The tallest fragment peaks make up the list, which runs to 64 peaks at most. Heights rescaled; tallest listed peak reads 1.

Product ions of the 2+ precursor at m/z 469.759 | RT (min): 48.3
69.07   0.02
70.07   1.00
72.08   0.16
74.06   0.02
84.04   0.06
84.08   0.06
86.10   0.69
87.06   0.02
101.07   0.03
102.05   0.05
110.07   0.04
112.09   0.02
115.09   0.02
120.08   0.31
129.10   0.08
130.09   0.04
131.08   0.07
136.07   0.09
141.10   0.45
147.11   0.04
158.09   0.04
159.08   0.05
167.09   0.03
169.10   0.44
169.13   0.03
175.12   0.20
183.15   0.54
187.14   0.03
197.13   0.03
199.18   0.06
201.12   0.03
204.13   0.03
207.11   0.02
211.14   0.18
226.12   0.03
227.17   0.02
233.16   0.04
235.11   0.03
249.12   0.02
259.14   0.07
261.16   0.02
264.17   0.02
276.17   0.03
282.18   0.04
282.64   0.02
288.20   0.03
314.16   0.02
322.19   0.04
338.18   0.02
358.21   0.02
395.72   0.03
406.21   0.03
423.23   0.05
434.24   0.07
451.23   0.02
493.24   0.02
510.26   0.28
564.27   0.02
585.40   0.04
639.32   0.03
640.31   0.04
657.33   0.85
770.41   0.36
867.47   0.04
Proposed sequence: APIFSFTR, secure, 99%
Elemental formula: C45H67N11O11
Calculated monoisotopic mass: 937.5022 Da
Explained intensity: 82%
From protein: Carbamoyl-phosphate synthase (glutamine-hydrolyzing) (PTTT1_LOCUS19455, A0A8J9TBH4)
Location: 1188-1195
Measured neutral mass: 937.503 Da
Peak labels:
70.07 immonium P
74.06 immonium T
86.10 immonium L/I
112.09 immonium R-NH3
120.08 immonium F
141.10 a2
158.09 y1-NH3
169.10 b2
175.12 y1
183.15 int PI-CO
207.11 int FS-CO
211.14 int PI
233.16 int IF-CO
235.11 int FS
249.12 int FT
259.14 y2-NH3
261.16 int IF
264.17 b3-H2O
276.17 y2
282.18 b3
358.21 int PIF
406.21 y3-NH3
423.23 y3
434.24 y7++
493.24 y4-NH3
510.26 y4
639.32 y5-H2O
640.31 y5-NH3
657.33 y5
770.41 y6
867.47 y7

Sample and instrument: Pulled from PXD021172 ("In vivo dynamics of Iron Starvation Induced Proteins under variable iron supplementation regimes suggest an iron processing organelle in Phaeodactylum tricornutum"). Origin (species): Phaeodactylum tricornutum. Recorded for this sample: material: cells. Protease used: trypsin. The measurements were made on Q Exactive Plus.